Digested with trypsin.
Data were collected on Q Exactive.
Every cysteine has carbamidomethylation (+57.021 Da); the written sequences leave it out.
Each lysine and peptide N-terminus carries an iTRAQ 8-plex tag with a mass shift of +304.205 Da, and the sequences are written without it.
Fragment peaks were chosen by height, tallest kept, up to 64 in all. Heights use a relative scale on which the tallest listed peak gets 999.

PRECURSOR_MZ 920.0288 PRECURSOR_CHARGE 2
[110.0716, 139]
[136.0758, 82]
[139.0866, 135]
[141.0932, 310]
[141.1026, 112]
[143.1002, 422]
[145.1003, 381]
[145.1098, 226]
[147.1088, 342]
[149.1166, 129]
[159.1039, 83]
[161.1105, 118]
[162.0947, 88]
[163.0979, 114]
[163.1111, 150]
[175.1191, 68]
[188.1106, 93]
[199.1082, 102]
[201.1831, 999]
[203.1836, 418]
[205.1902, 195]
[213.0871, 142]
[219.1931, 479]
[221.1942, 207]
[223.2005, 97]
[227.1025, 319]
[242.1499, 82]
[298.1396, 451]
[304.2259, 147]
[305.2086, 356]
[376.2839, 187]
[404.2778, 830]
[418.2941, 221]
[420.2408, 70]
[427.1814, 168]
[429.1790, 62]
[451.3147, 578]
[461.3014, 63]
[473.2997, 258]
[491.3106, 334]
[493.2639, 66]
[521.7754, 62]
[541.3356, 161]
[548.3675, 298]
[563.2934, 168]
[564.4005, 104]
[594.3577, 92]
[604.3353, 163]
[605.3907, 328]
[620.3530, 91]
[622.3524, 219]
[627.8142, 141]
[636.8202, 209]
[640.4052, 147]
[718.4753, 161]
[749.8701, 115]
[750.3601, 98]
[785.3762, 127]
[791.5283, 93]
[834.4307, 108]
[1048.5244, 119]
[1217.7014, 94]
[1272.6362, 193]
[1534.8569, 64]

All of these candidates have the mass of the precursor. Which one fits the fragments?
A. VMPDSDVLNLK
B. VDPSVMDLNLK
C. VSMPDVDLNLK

Candidate C: VSMPDVDLNLK. A count of matched b and y ions gives 7 for A, 5 for B and 9 for C.

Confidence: 99%
What each peak is: 376.2839 is a(1); 404.2778 is b(1); 427.1814 is int(PDVD); 451.3147 is y(1); 473.2997 is b(2)-H2O; 491.3106 is b(2); 564.4005 is y(2); 594.3577 is a(3); 604.3353 is b(3)-H2O; 622.3524 is b(3); 791.5283 is y(4); 834.4307 is b(5); 1048.5244 is b(7); 1217.7014 is y(8)